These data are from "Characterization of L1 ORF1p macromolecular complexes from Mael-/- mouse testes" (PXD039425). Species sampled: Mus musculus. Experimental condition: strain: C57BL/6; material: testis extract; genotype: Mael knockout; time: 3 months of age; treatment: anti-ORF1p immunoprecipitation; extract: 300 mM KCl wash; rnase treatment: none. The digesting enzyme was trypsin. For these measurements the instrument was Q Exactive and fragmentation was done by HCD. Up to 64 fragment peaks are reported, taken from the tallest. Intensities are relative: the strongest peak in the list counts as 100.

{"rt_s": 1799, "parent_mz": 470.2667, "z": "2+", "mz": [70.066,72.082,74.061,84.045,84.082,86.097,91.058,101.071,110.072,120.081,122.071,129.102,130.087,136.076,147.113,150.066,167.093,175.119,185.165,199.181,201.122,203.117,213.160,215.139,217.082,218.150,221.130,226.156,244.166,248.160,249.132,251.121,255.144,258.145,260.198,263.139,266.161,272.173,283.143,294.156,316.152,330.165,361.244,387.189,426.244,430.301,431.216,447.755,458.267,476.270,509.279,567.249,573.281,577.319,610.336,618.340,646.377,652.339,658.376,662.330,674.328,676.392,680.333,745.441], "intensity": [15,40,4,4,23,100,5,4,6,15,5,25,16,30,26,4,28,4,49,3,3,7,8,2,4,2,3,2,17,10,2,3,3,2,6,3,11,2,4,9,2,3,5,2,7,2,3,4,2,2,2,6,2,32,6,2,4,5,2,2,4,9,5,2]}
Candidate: (cam)-HVTDGLLK
How sure: moderate, 75%
Other contenders: H(cam)VTDGLLK - very low, 15%
Too few site-determining ions to place the modification firmly.
Precursor neutral mass: 938.519 Da
Matched peaks under the best match:
ion	m/z
imm(L/I)	86.097
imm(V)	72.082
a1	167.093
y1	147.113
y1-H2O	129.102
imm(K-NH3)	84.082
y1-NH3	130.087
a2	266.161
b2	294.156
y2	260.198
b5	567.249
imm(H)	110.072
b6	680.333
a6	652.339
imm(T)	74.061
internal TD	217.082
y6	646.377
internal VT	201.122
internal TDGL	387.189
y7	745.441
b6-H2O	662.330
internal VTD	316.152
y4	430.301